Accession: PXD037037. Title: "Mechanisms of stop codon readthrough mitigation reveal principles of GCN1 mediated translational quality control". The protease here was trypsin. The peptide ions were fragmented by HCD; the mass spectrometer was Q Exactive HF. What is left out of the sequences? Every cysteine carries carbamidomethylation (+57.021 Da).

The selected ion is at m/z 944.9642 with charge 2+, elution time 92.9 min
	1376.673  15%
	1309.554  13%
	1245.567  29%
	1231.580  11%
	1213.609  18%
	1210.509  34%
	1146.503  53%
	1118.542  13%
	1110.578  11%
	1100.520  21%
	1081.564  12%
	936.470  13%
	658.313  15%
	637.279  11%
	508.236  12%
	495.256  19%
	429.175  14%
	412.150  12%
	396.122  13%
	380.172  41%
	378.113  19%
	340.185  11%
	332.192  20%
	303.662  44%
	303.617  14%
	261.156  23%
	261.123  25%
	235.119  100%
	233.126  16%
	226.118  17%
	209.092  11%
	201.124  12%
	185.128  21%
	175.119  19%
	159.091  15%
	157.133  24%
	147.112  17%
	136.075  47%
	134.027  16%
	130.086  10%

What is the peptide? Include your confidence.
#1 HPYFYAPELLYYANK	0.99

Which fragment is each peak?
b2 (235.119); imm(Y) (136.075); b3-H2O (380.172); internal PY (261.123); y2 (261.156); b9-H2O (1100.520); y3 (332.192); y4 (495.256); b10-H2O (1213.609); y1 (147.112); internal PY-CO (233.126); y5 (658.313); b11-H2O (1376.673); p-NH3++ (936.470); b9 (1118.542); y9 (1110.578); internal PEL (340.185); y1-NH3 (130.086)

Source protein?
Albumin (ALB, P02769, Bos taurus), residues 169 to 183.

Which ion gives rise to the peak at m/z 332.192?
m/z 332.192 is labelled y3, which refers to the last 3 residues (ANK), charge 1+.

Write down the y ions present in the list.
y1, y2, y3, y4, y5 and y9.

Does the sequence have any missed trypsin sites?
None were missed.